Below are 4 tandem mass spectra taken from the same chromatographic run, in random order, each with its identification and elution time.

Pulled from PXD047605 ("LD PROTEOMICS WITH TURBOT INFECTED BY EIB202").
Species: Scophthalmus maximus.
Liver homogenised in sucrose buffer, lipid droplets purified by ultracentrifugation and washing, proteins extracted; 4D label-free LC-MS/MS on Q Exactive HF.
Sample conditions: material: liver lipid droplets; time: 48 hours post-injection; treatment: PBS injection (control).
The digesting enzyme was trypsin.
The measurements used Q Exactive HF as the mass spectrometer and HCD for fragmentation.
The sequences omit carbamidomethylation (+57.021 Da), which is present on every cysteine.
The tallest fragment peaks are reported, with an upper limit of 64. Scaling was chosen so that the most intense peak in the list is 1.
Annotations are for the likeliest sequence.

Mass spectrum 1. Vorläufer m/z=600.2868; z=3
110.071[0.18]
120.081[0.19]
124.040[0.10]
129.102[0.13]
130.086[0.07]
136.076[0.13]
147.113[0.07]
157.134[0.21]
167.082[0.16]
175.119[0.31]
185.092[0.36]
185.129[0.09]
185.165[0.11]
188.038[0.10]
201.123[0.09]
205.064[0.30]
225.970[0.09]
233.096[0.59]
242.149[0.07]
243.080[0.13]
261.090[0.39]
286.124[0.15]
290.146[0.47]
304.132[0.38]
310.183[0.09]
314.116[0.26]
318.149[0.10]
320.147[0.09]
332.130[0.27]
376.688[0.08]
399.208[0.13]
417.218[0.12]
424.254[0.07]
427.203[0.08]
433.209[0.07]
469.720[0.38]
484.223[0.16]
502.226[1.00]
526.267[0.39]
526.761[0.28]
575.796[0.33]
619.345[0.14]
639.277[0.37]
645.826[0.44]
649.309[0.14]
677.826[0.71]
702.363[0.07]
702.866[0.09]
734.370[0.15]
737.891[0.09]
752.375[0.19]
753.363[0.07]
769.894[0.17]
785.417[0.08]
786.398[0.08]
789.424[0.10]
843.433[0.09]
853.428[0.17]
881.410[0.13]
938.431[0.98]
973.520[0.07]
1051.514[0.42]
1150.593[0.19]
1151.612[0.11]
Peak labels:
y(1): 175.12
y(2): 290.15
y(5): 639.28
y(5)^2: 320.15
y(6): 752.38
y(6)^2: 376.69
y(7): 881.41
y(8): 938.43
y(8)^2: 469.72
y(9): 1051.51
y(9)^2: 526.27
y(10): 1150.59
y(10)^2: 575.80
y(12)^2: 677.83
y(13)^2: 734.37
y(14)^2: 769.89
b(2): 261.09
b(3): 332.13
b(5): 502.23
b(12)^2: 649.31
y(12)-CH4SO^2: 645.83
y(13)-CH4SO^2: 702.36
y(14)-CH4SO^2: 737.89
b(2)-H2O: 243.08
b(3)-H2O: 314.12
b(4)-H2O: 427.20
b(5)-H2O: 484.22
a(2): 233.10
a(3): 304.13
int. AL-CO: 157.13
int. AL: 185.13
int. GM[+15.9949]: 205.06
int. ALG: 242.15
int. LGM[+15.9949]: 318.15
int. LGM[+15.9949]V: 417.22
imm. H: 110.07
y(13)-CH4SO^2 M+1: 702.87
Call: EMALGM[+15.9949]VIGELHPDDR, 0.99
Eluted at 52.4 min

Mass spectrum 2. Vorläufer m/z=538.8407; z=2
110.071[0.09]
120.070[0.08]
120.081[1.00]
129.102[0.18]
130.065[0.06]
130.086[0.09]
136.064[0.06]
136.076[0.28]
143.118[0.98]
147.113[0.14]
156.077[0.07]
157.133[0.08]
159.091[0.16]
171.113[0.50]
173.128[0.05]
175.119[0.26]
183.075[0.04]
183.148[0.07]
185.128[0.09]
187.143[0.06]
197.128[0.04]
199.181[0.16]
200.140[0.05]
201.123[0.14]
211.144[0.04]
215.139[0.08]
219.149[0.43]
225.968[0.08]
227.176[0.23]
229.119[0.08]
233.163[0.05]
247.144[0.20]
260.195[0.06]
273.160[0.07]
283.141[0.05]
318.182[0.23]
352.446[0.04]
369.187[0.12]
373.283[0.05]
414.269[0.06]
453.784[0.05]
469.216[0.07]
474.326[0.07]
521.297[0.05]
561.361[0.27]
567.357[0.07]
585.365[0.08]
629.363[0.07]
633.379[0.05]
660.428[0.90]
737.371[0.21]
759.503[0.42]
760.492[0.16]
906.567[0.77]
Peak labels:
y(1): 147.11
y(2): 260.20
y(3): 373.28
y(4): 474.33
y(5): 561.36
y(6): 660.43
y(7): 759.50
y(8): 906.57
y(8)^2: 453.78
b(2): 171.11
b(3): 318.18
y(1)-H2O: 129.10
y(1)-NH3: 130.09
a(2): 143.12
int. TL-CO: 187.14
int. TL-H2O: 197.13
int. LL-CO: 199.18
int. TL: 215.14
int. VF-CO: 219.15
int. LL: 227.18
int. VF: 247.14
imm. F: 120.08
Call: AVFVVSTLLK, 0.99
Eluted at 60.8 min

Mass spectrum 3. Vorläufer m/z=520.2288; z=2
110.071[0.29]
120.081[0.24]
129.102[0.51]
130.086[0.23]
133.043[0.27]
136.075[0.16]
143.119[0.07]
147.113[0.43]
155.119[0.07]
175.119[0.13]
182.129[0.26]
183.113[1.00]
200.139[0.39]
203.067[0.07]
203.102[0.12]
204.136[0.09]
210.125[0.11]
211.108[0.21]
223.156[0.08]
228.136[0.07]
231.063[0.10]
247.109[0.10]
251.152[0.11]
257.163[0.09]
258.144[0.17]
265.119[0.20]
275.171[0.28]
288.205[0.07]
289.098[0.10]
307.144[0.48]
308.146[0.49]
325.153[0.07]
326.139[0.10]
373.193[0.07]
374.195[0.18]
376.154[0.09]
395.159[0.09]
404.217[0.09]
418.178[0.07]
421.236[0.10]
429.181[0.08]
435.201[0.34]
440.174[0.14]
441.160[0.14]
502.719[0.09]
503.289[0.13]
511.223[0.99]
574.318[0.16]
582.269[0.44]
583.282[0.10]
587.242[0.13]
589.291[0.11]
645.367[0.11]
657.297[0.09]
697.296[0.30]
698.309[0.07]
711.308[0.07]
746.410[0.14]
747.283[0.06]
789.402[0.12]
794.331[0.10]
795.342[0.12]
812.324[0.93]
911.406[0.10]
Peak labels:
y(1): 147.11
y(2): 275.17
y(3): 435.20
y(4): 582.27
y(5): 697.30
y(6): 812.32
b(2): 228.14
y(1)-H2O: 129.10
y(1)-NH3: 130.09
y(2)-NH3: 258.14
y(3)-NH3: 418.18
b(2)-H2O: 210.13
b(2)-NH3: 211.11
b(3)-H2O: 325.15
b(4)-H2O: 440.17
b(4)-NH3: 441.16
b(5)-H2O: 587.24
b(6)-H2O: 747.28
a(2): 200.14
prec-H2O^2: 511.22
int. DD-CO: 203.07
int. DD: 231.06
int. CQ: 289.10
imm. F: 120.08
imm. C(cam): 133.04
Call: QVDDFCQK, 0.99
Eluted at 7.8 min

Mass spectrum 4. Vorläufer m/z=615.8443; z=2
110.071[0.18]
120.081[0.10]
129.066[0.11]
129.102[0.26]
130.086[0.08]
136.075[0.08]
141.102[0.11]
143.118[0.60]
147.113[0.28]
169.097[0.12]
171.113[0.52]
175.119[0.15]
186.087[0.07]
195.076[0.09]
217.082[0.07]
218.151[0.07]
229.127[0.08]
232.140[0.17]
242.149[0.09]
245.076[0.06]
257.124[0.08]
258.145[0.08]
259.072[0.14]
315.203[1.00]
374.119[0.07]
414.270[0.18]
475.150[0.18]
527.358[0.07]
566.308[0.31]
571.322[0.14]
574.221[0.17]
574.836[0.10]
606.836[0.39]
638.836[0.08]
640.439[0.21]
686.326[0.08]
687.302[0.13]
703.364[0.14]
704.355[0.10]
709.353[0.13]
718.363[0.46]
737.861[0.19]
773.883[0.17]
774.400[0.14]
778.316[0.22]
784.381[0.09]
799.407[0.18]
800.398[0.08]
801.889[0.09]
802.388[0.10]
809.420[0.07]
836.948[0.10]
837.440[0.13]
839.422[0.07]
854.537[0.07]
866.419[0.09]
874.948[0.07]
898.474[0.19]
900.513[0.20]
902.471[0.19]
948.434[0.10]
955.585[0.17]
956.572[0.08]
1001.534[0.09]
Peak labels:
y(1): 147.11
y(2): 218.15
y(3): 315.20
y(4): 414.27
y(5): 527.36
y(6): 640.44
y(8): 854.54
y(9): 955.59
y(1)-H2O: 129.10
y(1)-NH3: 130.09
b(2)-NH3: 259.07
b(4)-NH3: 475.15
b(5)-NH3: 574.22
b(6)-H2O: 686.33
b(6)-NH3: 687.30
b(7)-H2O: 799.41
b(8)-H2O: 898.47
prec-H2O^2: 606.84
Call: QM[+15.9949]TDVLLVPAK, 0.99
Eluted at 33.3 min